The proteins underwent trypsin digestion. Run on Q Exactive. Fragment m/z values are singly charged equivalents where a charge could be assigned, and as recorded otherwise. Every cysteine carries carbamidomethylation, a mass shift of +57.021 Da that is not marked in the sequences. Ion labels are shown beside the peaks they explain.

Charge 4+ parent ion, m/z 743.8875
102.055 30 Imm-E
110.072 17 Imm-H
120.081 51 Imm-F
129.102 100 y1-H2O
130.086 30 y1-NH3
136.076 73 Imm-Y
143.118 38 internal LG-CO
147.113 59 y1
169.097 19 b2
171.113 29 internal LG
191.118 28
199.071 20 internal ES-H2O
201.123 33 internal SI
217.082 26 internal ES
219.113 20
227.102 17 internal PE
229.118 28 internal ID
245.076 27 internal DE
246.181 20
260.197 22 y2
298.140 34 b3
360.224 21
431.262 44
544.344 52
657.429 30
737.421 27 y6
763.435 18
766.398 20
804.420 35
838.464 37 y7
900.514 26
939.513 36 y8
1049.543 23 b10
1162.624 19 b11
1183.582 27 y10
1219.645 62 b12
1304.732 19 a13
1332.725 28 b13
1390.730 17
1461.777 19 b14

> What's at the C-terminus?
Lysine, symbol K.

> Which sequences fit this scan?
APEALFHPSVLGLESAGIDETTYNSILK
Probability: 99%
Next best: nothing close

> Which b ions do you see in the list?
b2, b3, b10, b11, b12, b13 and b14.

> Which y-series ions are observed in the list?
y1, y2, y6, y7, y8 and y10.

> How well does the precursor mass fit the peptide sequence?
The m/z should be 743.8867 in theory, so the error is +1.0 ppm.

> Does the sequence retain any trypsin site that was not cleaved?
The peptide contains none.